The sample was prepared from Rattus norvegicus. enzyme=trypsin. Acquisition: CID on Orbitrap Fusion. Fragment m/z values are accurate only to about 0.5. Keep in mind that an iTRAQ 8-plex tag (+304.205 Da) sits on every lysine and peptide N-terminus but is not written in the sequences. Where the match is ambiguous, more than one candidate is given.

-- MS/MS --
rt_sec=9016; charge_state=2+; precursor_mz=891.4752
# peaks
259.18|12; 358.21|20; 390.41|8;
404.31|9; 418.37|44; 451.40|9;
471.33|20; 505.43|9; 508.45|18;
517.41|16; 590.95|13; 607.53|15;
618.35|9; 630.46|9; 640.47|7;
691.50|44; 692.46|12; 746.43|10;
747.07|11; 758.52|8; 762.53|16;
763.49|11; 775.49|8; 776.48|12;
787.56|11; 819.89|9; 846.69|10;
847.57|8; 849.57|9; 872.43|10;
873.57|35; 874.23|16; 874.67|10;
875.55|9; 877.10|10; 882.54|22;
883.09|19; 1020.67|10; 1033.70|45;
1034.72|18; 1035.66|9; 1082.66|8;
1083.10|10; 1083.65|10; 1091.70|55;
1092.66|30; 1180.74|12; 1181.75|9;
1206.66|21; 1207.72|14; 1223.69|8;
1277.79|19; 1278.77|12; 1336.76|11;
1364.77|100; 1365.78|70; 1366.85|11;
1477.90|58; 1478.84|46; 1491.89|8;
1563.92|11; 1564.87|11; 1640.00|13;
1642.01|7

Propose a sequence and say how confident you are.
ISADAMMQALLGTR
ID confidence: almost certain, 99%

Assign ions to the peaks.
630.46	y6
758.52	y7 +Q
1020.67	y9 +MM
1091.70	y10 +A
1206.66	y11 +D
1277.79	y12 +A
1364.77	y13 +S
418.37	b1 +I
505.43	b2 +S
691.50	b4 +AD
762.53	b5 +A
1223.69	b9
1336.76	b10 +L
259.18	y2-NH3
390.41	a1
882.54	prec-H2O 2+
692.46	b4 isotope
1092.66	y10 isotope
1207.72	y11 isotope
1278.77	y12 isotope
1365.78	y13 isotope

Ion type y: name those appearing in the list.
y6, y7, y9, y10, y11, y12 and y13.

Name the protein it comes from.
Troponin I, cardiac muscle (Tnni3, P23693), residues 150 to 163.

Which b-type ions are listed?
b1, b2, b4, b5, b9 and b10.

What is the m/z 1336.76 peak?
The signal at m/z 1336.76 is annotated b10: the first 10 residues (ISADAMMQAL), charge 1+.